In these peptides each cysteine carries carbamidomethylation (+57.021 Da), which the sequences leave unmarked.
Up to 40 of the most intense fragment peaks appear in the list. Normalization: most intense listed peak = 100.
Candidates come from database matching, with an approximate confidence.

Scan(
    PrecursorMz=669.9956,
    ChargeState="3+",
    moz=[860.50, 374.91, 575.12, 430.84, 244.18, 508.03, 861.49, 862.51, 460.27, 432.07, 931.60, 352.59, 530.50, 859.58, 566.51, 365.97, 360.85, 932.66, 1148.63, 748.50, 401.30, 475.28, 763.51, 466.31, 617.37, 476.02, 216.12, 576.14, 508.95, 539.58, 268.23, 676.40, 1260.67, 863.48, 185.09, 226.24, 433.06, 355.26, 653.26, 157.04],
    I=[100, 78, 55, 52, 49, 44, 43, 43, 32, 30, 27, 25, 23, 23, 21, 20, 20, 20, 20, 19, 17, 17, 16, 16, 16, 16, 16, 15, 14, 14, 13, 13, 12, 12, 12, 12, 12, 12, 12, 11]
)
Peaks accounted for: no assignments
Proposed peptide: no confident match
Observed mass: 2006.965 Da

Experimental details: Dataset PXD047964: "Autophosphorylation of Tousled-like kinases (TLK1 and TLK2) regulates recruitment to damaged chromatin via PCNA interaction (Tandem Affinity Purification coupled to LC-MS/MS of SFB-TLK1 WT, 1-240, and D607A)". Source species: Homo sapiens. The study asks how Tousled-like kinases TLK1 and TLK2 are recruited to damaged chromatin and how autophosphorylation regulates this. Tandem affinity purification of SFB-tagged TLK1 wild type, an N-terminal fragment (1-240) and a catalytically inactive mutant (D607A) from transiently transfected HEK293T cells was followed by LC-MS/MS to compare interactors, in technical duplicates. The sample: strain: HEK293T; material: cells; treatment: tandem affinity purification with SFB-TLK1 bait; extract: streptavidin and S-protein affinity purified complexes. Enzymatic digestion was performed using trypsin. Which instrument? Orbitrap Fusion Lumos. Fragment m/z values are accurate only to about 0.5.